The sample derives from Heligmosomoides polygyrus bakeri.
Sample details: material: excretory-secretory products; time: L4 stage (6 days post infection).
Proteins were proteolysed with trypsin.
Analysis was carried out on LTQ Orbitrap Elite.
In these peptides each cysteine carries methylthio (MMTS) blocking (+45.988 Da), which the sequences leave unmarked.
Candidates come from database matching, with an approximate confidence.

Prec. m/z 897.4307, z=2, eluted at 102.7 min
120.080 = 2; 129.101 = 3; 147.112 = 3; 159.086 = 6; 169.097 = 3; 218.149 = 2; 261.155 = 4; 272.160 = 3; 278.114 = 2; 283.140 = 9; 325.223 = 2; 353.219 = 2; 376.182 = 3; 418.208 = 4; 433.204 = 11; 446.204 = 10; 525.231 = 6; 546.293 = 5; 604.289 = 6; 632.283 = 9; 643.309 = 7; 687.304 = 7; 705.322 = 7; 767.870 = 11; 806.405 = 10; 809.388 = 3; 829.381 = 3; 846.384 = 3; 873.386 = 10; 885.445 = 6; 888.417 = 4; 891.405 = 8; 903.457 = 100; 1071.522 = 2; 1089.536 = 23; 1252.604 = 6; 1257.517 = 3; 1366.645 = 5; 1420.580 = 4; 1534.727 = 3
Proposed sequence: TGTPANYWPPYIGN(deam)GGK (confidence 0.98)
Modifications: deamidation on N14 | Molecular formula: C83H116N20O25 | Precursor neutral mass: 1792.847 Da | Residues the ladder does not order: T1-T3, P4-A5, P10-Y11
What each peak is: y1-H2O = 129.101, y1 = 147.112, internal-PA = 169.097, y3 = 261.155, internal-NY = 278.114, internal-PAN = 283.140, y4 = 376.182, y5 = 433.204, internal-PANY = 446.204, b6-NH3 = 525.231, y6 = 546.293, internal-PANYW = 632.283, internal-PPYIGN(deam) = 643.309, b7-H2O = 687.304, b7 = 705.322, y14++ = 767.870, y8 = 806.405, y15-H2O++ = 809.388, b8-H2O = 873.386, parent-H2O++ = 888.417, b8 = 891.405, y9 = 903.457, y10 = 1089.536, y11 = 1252.604, y12 = 1366.645, y14 = 1534.727